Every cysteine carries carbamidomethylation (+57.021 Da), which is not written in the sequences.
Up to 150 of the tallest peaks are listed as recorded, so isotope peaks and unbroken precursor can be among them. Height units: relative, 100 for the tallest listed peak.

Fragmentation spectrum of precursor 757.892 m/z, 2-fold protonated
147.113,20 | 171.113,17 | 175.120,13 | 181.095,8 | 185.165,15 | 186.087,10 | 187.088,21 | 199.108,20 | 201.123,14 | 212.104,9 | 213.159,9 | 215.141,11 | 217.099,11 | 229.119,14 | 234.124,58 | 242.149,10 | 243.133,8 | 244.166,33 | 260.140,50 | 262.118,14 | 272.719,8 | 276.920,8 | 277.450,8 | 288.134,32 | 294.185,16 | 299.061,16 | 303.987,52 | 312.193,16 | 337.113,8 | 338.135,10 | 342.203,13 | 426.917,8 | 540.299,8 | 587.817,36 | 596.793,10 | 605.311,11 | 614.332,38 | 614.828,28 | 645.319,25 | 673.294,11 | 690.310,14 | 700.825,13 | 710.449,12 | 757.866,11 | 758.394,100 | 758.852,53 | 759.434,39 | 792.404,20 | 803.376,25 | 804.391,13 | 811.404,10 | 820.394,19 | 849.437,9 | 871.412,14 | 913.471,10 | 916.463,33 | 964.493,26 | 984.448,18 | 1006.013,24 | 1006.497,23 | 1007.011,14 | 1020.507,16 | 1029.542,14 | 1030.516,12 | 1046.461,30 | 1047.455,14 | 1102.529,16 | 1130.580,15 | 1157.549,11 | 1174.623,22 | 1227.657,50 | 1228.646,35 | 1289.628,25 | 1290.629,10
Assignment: TWPTILDTDDIPK
Confidence in the match: 99%
Alternatives: none
Chemical formula: C69H107N15O23
Calculated mass: 1513.7664 Da
Explained intensity: 26%
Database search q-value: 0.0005
From protein: Disco interacting A (DIP2A, A0A3Q1MEE5)
Residues: 1115-1127
Protein's organism: Bos taurus
Precursor neutral mass: 1513.769 Da
Peak annotations: {"147.113": "y1", "244.166": "y2", "260.140": "a2", "288.134": "b2", "312.193": "int PTI", "342.203": "int ILD", "540.299": "int PTILD", "605.311": "y11-18^2+", "614.332": "y11^2+", "614.828": "y11^2+ 13C", "803.376": "y7", "916.463": "y8", "1029.542": "y9", "1130.580": "y10", "1227.657": "y11"}

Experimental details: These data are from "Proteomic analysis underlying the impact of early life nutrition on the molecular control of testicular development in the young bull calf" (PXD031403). The sample was prepared from Bos taurus. Conditions of this sample: material: testes parenchyma. Enzyme: trypsin. Acquired on Q Exactive with HCD.